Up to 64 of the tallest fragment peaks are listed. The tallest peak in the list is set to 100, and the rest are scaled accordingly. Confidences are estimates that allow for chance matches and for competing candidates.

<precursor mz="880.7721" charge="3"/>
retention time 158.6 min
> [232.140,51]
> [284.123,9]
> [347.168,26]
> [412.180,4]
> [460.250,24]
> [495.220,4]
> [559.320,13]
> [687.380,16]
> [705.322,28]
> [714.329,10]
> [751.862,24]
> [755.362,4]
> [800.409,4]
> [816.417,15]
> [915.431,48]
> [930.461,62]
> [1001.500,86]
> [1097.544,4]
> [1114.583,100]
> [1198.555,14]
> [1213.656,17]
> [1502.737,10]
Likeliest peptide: KNGTVNWDPADQTVLANEQVIDGR
Certainty: high, 99%
Lower-ranked matches: n/a
Precursor error: +0.2 ppm | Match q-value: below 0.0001 | Source protein: Leucine--tRNA ligase (leuS, Q88DN1) | Residues: 152-175 | Neutral mass: 2639.294 Da
Peak assignments: y(2) 232.140; internal DPA 284.123; y(3) 347.168; internal PADQ 412.180; y(4) 460.250; y(5) 559.320; y(6) 687.380; b(13)-18^2+ 705.322; b(13)^2+ 714.329; b(14)-17^2+ 755.362; b(7) 800.409; y(7) 816.417; b(8) 915.431; y(8) 930.461; y(9) 1001.500; y(10)-17 1097.544; y(10) 1114.583; b(11) 1198.555; y(11) 1213.656

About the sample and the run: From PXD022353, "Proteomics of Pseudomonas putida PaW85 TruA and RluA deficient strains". organism=Pseudomonas putida KT2440. Conditions of this sample: strain: PaW85 (KT2440 isogenic); material: whole cells; genotype: wild type; medium: M9 glucose + casamino acids; time: mid-log phase. The peptides come from proteins digested with trypsin. Instrument for these spectra: LTQ Orbitrap XL.